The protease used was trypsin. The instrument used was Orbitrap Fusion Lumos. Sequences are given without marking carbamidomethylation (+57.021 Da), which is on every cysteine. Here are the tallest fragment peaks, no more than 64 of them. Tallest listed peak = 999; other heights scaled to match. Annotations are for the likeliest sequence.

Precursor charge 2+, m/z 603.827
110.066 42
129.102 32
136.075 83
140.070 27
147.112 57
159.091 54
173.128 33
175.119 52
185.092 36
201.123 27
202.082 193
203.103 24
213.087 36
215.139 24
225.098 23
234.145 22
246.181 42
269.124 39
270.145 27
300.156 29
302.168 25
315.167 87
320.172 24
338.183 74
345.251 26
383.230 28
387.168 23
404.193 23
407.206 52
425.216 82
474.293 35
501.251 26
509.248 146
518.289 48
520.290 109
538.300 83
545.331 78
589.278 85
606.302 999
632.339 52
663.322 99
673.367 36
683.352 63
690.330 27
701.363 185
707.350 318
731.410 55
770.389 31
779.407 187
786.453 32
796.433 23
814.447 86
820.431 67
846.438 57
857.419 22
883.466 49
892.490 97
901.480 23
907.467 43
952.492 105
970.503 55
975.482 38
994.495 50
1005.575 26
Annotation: 147.11 [y1 +K], 234.15 [y2 +S], 518.29 [y5 +GNL], 632.34 [y6 +N], 779.41 [y7 +F], 892.49 [y8 +I], 1005.58 [y9 +L], 202.08 [b2 +SN], 315.17 [b3 +L], 129.10 [y1-H2O]
Peptide call: SNLIFNGNLSK 99%
Formula: C53H87N15O17
Monoisotopic mass: 1205.6404 Da
Intensity explained: 17%
Cleavages seen: 7 of 10
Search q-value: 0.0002
Precursor neutral mass: 1205.639 Da
Further peaks fit a co-eluting peptide: VTHSIYLSSITPGNYR, charge 3, m/z 603.32; its peaks: 175.12 [y1], 201.12 [b2], 338.18 [b3], 425.22 [b4], 509.25 [y4], 538.30 [b5], 606.30 [y5], 701.36 [b6], 707.35 [y6], 814.45 [b7], 820.43 [y7], 901.48 [b8], 907.47 [y8], 994.50 [y9]